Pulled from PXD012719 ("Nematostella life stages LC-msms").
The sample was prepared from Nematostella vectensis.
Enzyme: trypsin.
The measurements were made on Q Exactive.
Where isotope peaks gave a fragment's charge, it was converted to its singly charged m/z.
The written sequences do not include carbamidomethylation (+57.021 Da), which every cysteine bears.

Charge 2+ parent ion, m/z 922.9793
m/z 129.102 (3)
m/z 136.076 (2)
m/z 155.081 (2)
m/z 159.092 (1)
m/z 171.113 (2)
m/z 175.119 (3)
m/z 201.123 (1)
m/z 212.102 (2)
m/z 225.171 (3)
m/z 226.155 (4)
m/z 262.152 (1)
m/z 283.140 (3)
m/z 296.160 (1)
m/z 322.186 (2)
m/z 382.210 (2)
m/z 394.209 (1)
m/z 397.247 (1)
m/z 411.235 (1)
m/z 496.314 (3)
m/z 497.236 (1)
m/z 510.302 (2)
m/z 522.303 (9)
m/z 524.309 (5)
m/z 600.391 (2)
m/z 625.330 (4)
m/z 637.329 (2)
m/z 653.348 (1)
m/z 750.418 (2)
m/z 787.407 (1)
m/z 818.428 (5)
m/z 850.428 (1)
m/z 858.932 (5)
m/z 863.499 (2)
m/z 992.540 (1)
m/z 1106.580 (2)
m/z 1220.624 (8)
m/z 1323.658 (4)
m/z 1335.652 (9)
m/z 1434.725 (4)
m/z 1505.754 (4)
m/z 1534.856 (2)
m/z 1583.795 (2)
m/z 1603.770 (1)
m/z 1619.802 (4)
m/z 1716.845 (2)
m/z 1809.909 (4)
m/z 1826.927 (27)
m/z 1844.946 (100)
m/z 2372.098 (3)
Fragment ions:
175.12: y1 +R
262.15: y2 +S
522.30: y4 +FL
637.33: y5 +D
750.42: y6 +L
863.50: y7 +L
992.54: y8 +E
1106.58: y9 +N
1220.62: y10 +N
1335.65: y11 +D
1434.73: y12 +V
1505.75: y13 +A
1619.80: y14 +N
1716.85: y15 +P
858.93: y15(2+)
226.16: b2 +KP
411.24: b4 +NA
510.30: b5 +V
625.33: b6 +D
1323.66: b12
1583.80: b14 +FL
322.19: b3-H2O
394.21: b4-NH3
1844.95: p
283.14: int(PNA)
382.21: int(PNAV)
497.24: int(PNAVD)
Peptide: KPNAVDNNELLDFLSR (very strong)
PTMs: none
Elemental formula: C80H129N23O27
Monoisotopic mass: 1843.9428 Da
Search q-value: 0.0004
Precursor neutral mass: 1843.944 Da
Order taken from the database: F13-L14